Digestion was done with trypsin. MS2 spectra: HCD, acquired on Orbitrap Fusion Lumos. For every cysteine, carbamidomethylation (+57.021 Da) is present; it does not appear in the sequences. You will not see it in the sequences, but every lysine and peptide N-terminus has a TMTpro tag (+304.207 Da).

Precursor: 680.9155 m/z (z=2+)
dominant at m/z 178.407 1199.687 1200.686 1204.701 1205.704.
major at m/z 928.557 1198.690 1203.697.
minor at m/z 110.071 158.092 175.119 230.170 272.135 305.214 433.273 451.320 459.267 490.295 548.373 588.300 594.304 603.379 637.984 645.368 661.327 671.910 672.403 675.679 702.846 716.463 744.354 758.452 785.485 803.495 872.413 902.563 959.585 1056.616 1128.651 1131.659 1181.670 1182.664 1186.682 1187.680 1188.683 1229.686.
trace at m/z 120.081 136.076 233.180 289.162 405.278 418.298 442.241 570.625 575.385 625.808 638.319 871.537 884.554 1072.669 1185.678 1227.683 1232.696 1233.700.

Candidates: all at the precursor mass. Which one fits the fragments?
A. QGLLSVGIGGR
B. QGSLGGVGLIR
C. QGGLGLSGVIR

(A)
b and y ions matched in the spectrum: 15 for A, 5 for B and 5 for C.

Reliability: 99%
Fragment matches: 175.119 [y1] | 289.162 [y3] | 459.267 [y5] | 645.368 [y7] | 758.452 [y8] | 871.537 [y9] | 928.557 [y10] | 433.273 [b1] | 490.295 [b2] | 603.379 [b3] | 716.463 [b4] | 803.495 [b5] | 902.563 [b6] | 959.585 [b7] | 1072.669 [b8] | 158.092 [y1-NH3] | 272.135 [y3-NH3] | 442.241 [y5-NH3] | 785.485 [b5-H2O] | 884.554 [b6-H2O] | 405.278 [a1] | 575.385 [a3] | 671.910 [precursor-H2O^2] | 672.403 [precursor-NH3^2] | 305.214 [tag ion]